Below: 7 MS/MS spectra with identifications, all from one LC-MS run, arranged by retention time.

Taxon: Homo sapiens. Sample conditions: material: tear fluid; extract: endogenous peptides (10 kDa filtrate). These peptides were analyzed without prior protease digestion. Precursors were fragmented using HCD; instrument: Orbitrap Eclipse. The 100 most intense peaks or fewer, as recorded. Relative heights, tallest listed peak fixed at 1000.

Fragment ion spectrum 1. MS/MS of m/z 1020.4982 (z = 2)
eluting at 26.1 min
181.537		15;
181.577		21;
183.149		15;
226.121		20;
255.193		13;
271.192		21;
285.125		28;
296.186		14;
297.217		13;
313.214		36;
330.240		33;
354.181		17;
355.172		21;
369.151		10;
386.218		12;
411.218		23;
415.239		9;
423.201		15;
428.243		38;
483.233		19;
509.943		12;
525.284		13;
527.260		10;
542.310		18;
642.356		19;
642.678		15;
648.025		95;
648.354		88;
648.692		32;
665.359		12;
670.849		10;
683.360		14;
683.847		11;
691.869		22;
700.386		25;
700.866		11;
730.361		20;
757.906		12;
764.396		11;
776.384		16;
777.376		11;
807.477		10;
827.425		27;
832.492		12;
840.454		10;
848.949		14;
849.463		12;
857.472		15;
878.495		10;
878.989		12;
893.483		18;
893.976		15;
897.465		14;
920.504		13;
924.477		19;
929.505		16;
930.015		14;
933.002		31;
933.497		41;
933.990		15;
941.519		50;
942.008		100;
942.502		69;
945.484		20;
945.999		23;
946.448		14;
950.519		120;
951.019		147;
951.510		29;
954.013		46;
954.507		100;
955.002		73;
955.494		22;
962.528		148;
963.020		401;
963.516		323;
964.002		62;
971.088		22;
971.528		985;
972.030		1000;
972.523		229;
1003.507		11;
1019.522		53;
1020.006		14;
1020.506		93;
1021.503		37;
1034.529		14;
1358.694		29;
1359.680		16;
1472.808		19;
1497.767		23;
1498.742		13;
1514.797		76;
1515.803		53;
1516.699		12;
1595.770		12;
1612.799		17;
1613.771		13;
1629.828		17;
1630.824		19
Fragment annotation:
1612.799,y(15)
313.214,b(2) +RR
428.243,b(3) +D
840.454,b(6) +QQR
954.507,b(7) +N
1498.742,b(13)
1595.770,b(14) +P
296.186,b(2)-17
411.218,b(3)-17
1034.529,b(8)-17
945.484,b(17)-18^2
1020.506,parent^2
Peptide: RRDQQRNPGTSTTPSQPN
Probability: 90%
Runners-up: -
Formula: C80H134N32O31
Organism: Homo sapiens
Precursor neutral mass: 2038.982 Da

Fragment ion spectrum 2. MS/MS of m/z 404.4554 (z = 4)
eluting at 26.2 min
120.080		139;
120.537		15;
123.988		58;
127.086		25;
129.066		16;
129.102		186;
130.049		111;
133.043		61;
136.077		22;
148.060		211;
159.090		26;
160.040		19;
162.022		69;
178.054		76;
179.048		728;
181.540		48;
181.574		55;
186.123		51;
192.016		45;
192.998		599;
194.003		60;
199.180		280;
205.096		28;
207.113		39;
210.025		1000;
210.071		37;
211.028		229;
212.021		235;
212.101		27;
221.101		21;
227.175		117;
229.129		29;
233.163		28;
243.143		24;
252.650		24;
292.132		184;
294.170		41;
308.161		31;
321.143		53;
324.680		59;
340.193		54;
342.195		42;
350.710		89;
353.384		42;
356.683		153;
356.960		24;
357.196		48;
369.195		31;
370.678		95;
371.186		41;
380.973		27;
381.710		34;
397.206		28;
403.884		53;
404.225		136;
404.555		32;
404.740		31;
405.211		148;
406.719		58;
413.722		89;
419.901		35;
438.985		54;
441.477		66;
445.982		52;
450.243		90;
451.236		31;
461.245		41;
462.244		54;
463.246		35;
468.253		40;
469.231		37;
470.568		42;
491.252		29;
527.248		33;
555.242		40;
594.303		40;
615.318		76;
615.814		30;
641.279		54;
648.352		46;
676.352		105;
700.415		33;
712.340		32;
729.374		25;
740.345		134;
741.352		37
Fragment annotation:
148.060,y(1) +E
186.123,b(2) +GK
243.143,b(3) +G
641.279,b(7)
321.143,b(7)^2
740.345,b(8) +V
370.678,b(8)^2
130.049,y(1)-18
676.352,b(8)-64
120.080,Imm-F
741.352,b(8) isotope
Peptide: GKGM(ox)HGGVPGGKQFIE
Probability: 90%
Runners-up: -
Formula: C70H111N21O21S
Organism: Homo sapiens
Precursor neutral mass: 1613.792 Da

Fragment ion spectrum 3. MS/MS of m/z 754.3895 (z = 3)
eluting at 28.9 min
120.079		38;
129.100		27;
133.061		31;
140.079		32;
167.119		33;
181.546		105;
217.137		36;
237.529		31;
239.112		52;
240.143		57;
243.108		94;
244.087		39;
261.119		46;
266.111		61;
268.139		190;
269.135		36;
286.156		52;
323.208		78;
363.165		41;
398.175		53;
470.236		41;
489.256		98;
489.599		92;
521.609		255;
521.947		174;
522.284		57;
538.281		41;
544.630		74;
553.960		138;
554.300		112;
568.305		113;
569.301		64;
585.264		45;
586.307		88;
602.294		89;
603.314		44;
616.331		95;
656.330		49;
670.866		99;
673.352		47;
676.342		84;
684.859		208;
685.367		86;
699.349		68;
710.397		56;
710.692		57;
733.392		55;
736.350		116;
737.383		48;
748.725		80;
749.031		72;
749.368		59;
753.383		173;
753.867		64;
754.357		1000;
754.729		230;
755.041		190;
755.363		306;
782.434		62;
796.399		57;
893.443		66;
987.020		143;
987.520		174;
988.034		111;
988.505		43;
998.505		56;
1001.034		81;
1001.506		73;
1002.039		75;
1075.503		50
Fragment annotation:
133.061,y(1) +N
261.119,y(2) +Q
602.294,y(5) +PPF
699.349,y(6) +P
796.399,y(7) +P
893.443,y(8) +P
268.139,b(2) +(pyro)-QR
538.281,b(10)^2
616.331,b(11)^2 +R
684.859,b(12)^2 +H
733.392,b(13)^2 +P
1001.034,b(18)^2
243.108,y(2)-18
585.264,y(5)-17
676.342,b(12)-17^2
240.143,a(2)
748.725,parent-17^3
323.208,PPK internal
120.079,Imm-F
Peptide: (pyro)-QRPPKPGGHHRHPPPPPFQN
Probability: 90%
Runners-up: -
Formula: C103H149N35O24
Organism: Homo sapiens
Precursor neutral mass: 2260.147 Da

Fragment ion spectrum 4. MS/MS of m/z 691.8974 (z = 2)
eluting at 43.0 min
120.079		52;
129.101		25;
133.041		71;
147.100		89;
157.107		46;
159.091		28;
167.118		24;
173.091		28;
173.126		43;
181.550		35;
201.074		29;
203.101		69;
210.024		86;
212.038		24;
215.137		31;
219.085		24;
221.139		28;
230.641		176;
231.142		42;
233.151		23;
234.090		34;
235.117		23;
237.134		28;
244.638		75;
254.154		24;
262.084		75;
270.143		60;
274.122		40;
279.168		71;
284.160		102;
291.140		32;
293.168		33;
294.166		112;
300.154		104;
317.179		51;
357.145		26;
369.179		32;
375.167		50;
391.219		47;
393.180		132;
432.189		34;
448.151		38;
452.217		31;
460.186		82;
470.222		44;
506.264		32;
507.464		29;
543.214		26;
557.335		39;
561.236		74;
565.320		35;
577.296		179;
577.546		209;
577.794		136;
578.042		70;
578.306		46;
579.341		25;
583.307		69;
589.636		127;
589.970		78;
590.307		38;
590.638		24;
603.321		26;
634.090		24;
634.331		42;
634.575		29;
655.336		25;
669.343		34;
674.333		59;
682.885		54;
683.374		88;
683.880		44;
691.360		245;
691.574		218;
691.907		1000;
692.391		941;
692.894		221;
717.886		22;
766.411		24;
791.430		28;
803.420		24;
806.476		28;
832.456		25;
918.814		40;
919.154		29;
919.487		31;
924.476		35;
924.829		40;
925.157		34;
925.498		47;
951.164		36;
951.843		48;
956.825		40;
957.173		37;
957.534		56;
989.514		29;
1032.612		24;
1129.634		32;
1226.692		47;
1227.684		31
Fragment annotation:
173.091,y(2) +PG
270.143,y(3) +P
806.476,y(8)
1129.634,y(11) +PPE
565.320,y(11)^2
1226.692,y(12) +P
577.296,b(5)
634.331,b(6) +G
957.534,b(9) +LLP
557.335,b(10)^2 +R
506.264,y(5)-17
237.134,b(2)-17
682.885,parent-18^2
683.374,parent-17^2
683.880,parent-17^2 isotope
1227.684,y(12) isotope
Peptide: RPPPEGLLPRPPG
Probability: 90%
Runners-up: -
Formula: C63H103N19O16
Organism: Homo sapiens
Precursor neutral mass: 1381.780 Da

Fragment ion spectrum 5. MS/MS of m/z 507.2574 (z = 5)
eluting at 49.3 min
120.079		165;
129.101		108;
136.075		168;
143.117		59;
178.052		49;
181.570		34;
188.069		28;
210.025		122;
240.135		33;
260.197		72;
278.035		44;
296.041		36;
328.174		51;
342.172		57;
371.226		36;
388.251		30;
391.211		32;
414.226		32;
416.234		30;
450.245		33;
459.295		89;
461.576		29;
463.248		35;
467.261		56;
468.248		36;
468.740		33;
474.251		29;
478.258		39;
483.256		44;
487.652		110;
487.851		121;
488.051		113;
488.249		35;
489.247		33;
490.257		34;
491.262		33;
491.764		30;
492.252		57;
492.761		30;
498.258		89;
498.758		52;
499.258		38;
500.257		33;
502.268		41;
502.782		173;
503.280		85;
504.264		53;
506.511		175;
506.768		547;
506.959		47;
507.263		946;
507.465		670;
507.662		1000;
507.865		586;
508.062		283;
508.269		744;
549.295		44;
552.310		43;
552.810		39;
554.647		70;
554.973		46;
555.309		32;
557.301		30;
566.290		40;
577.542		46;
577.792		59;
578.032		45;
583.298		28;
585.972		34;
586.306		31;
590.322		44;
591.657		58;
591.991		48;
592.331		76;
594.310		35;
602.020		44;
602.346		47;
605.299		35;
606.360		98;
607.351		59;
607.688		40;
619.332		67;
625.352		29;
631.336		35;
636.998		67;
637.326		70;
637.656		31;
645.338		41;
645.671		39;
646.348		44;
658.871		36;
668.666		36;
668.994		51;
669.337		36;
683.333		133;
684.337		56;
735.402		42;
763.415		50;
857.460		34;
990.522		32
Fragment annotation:
260.197,y(2) +KL
388.251,y(3) +Q
459.295,y(4) +A
606.360,y(5) +F
735.402,y(6) +E
669.337,y(19)^3
683.333,b(7)
342.172,b(7)^2
371.226,y(3)-17
488.249,y(9)-18^2
619.332,b(7)-64
120.079,Imm-F
684.337,b(7) isotope
Peptide: KGM(ox)HGGVPGGKQFIENGSEFAQKL
Probability: 90%
Runners-up: -
Formula: C111H174N32O34S
Organism: Homo sapiens
Precursor neutral mass: 2531.251 Da

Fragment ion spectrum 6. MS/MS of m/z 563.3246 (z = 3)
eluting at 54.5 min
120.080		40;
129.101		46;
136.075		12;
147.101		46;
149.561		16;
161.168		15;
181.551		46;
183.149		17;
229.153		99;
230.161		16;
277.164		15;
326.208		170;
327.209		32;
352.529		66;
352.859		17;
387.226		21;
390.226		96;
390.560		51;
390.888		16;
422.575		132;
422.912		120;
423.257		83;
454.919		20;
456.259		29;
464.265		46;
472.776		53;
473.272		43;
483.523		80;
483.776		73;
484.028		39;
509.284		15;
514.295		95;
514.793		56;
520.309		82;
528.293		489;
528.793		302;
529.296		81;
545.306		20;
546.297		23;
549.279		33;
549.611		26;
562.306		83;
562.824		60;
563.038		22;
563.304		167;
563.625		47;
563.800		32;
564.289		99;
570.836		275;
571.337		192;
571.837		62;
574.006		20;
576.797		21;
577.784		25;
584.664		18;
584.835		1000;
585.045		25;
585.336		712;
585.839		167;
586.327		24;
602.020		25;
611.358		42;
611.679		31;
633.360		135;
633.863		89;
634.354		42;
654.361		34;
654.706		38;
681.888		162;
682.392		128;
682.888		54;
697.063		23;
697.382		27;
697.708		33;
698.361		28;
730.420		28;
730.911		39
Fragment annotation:
229.153,y(2) +PL
326.208,y(3) +P
423.257,y(4) +P
520.309,y(5) +P
387.226,b(6)^2
464.265,b(8)^2 +PG
528.293,b(9)^2 +Q
584.835,b(10)^2 +L
633.360,b(11)^2 +P
681.888,b(12)^2 +P
730.420,b(13)^2 +P
136.075,Imm-Y
327.209,y(3) isotope
528.793,b(9)^2 isotope
529.296,b(9)^2 2nd isotope
585.336,b(10)^2 isotope
585.839,b(10)^2 2nd isotope
633.863,b(11)^2 isotope
682.392,b(12)^2 isotope
682.888,b(12)^2 2nd isotope
Peptide: SRRPYLPGQLPPPPL
Probability: 99%
Runners-up: -
Formula: C79H126N22O19
Organism: Homo sapiens
Precursor neutral mass: 1686.952 Da

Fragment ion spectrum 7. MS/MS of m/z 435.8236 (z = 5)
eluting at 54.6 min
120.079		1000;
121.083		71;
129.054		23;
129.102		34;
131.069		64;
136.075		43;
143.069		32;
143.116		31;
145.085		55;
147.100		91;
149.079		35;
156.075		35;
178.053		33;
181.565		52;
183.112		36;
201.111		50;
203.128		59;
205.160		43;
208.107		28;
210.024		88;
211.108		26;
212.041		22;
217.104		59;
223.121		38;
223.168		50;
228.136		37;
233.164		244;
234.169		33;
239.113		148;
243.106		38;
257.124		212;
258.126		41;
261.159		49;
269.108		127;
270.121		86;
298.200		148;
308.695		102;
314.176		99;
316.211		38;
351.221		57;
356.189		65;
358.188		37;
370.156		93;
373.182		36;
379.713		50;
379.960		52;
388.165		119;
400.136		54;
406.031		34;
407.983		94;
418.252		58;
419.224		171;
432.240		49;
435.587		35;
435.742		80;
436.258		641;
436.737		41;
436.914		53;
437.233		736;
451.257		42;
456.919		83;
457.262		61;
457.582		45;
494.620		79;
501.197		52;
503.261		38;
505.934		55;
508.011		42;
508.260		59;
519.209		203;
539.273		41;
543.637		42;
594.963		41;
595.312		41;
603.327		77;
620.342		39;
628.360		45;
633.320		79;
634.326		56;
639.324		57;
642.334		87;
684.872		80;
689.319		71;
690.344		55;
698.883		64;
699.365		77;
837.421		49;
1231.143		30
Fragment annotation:
257.124,y(2) +HT
388.165,y(3) +M
519.209,y(4) +M
689.319,y(6) +GL
261.159,b(2) +FL
503.261,b(4) +NQ
239.113,y(2)-18
370.156,y(3)-18
501.197,y(4)-18
233.164,a(2)
120.079,Imm-F
121.083,Imm-F isotope
234.169,a(2) isotope
258.126,y(2) isotope
Peptide: FLNQSHRTLKNFGLMMHT
Probability: 90%
Runners-up: -
Formula: C96H151N29O25S2
Organism: Homo sapiens
Precursor neutral mass: 2174.082 Da